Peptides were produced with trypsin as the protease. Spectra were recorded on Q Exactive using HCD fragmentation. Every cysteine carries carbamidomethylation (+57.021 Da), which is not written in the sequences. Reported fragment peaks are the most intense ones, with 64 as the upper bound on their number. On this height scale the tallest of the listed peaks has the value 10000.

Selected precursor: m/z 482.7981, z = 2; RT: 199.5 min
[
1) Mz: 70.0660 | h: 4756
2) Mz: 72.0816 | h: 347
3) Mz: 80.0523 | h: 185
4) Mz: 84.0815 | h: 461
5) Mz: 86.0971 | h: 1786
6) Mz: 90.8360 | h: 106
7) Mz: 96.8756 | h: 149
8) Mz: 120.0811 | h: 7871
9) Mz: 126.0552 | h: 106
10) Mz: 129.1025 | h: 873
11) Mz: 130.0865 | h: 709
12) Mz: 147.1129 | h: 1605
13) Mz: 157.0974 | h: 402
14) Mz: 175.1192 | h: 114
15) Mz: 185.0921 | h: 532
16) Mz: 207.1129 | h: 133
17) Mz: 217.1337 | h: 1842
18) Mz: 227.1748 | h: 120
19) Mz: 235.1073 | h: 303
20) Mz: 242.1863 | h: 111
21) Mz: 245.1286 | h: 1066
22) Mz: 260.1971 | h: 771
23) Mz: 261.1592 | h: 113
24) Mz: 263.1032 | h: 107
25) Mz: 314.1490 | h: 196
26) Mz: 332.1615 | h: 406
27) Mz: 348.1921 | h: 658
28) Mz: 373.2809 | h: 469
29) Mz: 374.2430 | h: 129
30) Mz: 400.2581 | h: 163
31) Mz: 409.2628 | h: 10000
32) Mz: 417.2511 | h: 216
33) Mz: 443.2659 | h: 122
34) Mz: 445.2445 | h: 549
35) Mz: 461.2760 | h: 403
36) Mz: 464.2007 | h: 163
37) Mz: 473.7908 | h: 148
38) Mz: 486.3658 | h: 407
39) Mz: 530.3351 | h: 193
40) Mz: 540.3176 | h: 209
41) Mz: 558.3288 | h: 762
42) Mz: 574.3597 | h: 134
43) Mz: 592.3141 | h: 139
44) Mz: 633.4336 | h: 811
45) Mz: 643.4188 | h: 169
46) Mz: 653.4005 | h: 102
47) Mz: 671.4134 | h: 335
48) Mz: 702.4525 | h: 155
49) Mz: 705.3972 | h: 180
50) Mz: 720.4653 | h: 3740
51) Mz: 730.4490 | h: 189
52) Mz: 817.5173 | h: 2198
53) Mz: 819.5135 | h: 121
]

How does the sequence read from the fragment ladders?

The precursor ion at m/z 482.7981 carries charge 2+, so its neutral mass is 963.582 Da.

y ions: C-terminus first, starting mass water plus a proton (19.018):
y1 147.1129: +128.0951 = K
y2 260.1971: +113.0842 = L/I
y3 373.2809: +113.0838 = L/I
y4 486.3658: +113.0849 = L/I
y5 633.4336: +147.0678 = F
y6 720.4653: +87.0317 = S
y7 817.5173: +97.0520 = P
How far from the last y ion to MH+? 147.07 = F

b series, read from the N-terminus, beginning at a proton (1.007):
b2 245.1286: +244.1213 = a gap (could be F + P, or L/I + M, in either order)
b3 332.1615: +87.0329 = S
b5 592.3141: +260.1526 = a gap (could be F + L/I, in either order)
b6 705.3972: +113.0831 = L/I
Whole peptide (MH+, less water) minus the last b ion: 241.18 = a gap (could be K + L/I, in either order)

With a calculated mass of 963.579 Da, FPSFLLLK is the matched peptide. The mass differences alone cannot distinguish L from I.

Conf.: 99%
Fragment assignments: 147.1129 is y1 | 260.1971 is y2 | 373.2809 is y3 | 486.3658 is y4 | 633.4336 is y5 | 720.4653 is y6 | 817.5173 is y7 | 409.2628 is y7²⁺ | 245.1286 is b2 | 332.1615 is b3 | 592.3141 is b5 | 705.3972 is b6 | 129.1025 is y1-H2O | 130.0865 is y1-NH3 | 242.1863 is y2-H2O | 702.4525 is y6-H2O | 400.2581 is y7-H2O²⁺ | 314.1490 is b3-H2O | 217.1337 is a2 | 473.7908 is prec-H2O²⁺ | 157.0974 is int. PS-CO | 185.0921 is int. PS | 207.1129 is int. SF-CO | 227.1748 is int. LL | 235.1073 is int. SF | 261.1592 is int. FL | 348.1921 is int. SFL | 374.2430 is int. FLL | 445.2445 is int. PSFL | 461.2760 is int. SFLL | 558.3288 is int. PSFLL | 671.4134 is int. PSFLLL | 70.0660 is imm. P | 84.0815 is imm. K-NH3 | 86.0971 is imm. L/I | 120.0811 is imm. F